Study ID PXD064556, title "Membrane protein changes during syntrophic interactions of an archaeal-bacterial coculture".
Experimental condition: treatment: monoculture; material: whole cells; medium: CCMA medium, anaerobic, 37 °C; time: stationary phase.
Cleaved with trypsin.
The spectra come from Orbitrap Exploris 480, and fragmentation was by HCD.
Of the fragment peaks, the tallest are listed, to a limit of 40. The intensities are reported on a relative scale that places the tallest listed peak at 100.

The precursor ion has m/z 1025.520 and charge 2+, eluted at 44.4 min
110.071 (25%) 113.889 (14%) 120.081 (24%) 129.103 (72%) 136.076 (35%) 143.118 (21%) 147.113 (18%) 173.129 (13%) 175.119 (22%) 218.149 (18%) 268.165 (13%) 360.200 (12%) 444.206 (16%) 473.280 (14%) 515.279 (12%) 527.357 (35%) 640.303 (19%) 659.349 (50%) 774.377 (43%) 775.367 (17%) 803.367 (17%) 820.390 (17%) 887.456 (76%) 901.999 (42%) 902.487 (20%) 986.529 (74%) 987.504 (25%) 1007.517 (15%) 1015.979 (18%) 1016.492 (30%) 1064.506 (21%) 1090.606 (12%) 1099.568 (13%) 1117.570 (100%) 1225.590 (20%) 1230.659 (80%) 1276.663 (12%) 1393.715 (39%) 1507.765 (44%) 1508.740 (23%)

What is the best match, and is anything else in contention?
LTGGDVNYLMVLDGELGQR, firm

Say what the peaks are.
y10 at 1117.570 | y11 at 1230.659 | y8 at 887.456 | y9 at 986.529 | y6 at 659.349 | y13 at 1507.765 | y7 at 774.377 | y12 at 1393.715 | Imm-Y at 136.076 | y1 at 175.119 | b10 at 1064.506 | b7-NH3 at 640.303 | b8 at 820.390 | b8-NH3 at 803.367 | b5 at 444.206 | y4 at 473.280 | y10-H2O at 1099.568 | b12 at 1276.663 | y3 at 360.200